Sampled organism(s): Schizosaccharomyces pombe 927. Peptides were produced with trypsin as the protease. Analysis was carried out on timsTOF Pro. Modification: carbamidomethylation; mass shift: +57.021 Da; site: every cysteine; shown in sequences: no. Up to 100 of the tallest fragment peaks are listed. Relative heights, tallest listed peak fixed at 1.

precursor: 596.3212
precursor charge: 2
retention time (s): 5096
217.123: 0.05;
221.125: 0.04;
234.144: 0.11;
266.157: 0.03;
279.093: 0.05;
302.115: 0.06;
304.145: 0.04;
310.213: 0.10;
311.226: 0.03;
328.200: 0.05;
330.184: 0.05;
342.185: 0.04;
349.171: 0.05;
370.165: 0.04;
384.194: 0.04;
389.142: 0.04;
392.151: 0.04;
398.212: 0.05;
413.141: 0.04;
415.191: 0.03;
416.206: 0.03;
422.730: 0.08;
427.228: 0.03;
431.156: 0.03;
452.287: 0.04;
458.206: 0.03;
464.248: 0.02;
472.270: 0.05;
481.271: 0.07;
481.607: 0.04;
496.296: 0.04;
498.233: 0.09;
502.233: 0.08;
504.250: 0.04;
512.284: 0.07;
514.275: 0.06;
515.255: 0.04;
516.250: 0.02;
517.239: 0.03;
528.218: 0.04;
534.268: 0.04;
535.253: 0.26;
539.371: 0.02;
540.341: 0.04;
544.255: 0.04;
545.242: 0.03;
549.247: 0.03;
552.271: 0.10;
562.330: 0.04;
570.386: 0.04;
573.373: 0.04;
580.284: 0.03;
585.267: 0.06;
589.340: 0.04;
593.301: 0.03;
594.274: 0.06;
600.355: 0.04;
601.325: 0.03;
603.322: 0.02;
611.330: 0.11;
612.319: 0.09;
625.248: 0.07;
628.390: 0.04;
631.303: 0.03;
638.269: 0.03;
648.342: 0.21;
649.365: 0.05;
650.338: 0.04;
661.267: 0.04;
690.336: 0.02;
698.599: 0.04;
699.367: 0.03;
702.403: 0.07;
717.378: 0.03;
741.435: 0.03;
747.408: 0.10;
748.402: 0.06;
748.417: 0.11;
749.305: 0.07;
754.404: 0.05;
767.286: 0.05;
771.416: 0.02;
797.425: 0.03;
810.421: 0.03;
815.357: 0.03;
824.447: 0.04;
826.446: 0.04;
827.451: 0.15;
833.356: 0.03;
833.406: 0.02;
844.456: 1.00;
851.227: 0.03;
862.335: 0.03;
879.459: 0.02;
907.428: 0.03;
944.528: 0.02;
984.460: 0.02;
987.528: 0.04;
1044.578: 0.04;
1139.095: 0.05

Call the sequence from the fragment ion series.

Precursor m/z = 596.3212, charge = 2+, neutral mass = 1190.628 Da.

For the y series, read from the C-terminus and start from water plus a proton (19.018):
y2 234.144: +215.126 = possibly K + S (order not shown)
y3 349.171: +115.027 = D
y4 535.253: +186.082 = W
y5 648.342: +113.089 = L/I
y6 747.408: +99.066 = V
y7 844.456: +97.048 = P
y9 1044.578: +200.122 = possibly L/I + S, or T + V (order not shown)
What is left from the last y ion to MH+: 147.06 = F

From these steps alone: F[200.122]PVLWD[215.126]. Read L as L or I.

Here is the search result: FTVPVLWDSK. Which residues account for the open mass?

TV accounts for the 200.122 gap (calc. 200.116).
SK accounts for the 215.126 gap (calc. 215.127).
The whole peptide comes to 1190.634 Da, against 1190.628 measured.

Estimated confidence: 99%
Fragment matches: a2 221.125 | y2 234.144 | internal-PVL 310.213 | b3-H2O 330.184 | y3 349.171 | y7²⁺ 422.730 | b4-H2O 427.228 | y8²⁺ 472.270 | internal-PVLW 496.296 | internal-LWDS 502.233 | y9-NH3²⁺ 514.275 | y4-H2O 517.239 | y4 535.253 | y5-NH3 631.303 | y5 648.342 | y6 747.408 | y7-H2O 826.446 | y7 844.456 | y9 1044.578